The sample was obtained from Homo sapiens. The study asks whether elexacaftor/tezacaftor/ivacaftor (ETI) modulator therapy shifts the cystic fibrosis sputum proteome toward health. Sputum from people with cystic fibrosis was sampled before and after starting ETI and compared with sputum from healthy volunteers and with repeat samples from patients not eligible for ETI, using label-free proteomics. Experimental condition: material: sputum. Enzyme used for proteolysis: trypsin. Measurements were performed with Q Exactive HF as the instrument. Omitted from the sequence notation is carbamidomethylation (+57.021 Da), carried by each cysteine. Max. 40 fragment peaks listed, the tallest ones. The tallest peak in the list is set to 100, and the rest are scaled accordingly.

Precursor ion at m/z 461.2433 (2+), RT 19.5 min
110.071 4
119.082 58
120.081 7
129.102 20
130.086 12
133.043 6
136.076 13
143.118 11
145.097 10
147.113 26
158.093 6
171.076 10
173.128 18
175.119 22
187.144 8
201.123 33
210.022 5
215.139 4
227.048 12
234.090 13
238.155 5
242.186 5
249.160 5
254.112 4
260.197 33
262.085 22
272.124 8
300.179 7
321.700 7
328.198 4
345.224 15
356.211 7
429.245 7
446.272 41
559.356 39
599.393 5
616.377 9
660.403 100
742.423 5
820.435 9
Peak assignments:
y1 +R: 175.119
y3 +GL: 345.224
y4 +T: 446.272
y5 +L: 559.356
y6 +T: 660.403
y7 +C: 820.435
b2 +TC: 262.085
y1-NH3: 158.093
y3-NH3: 328.198
y4-NH3: 429.245
y6-H2O 2+: 321.700
a2: 234.090
internal TL-CO: 187.144
internal TL: 215.139
imm. C(cam): 133.043
Best hit: TCTLTGLR
Conf.: high
Close rivals: none
Modifications: only the fixed ones
Molecular formula: C37H68N12O13S
Matched intensity: 48%
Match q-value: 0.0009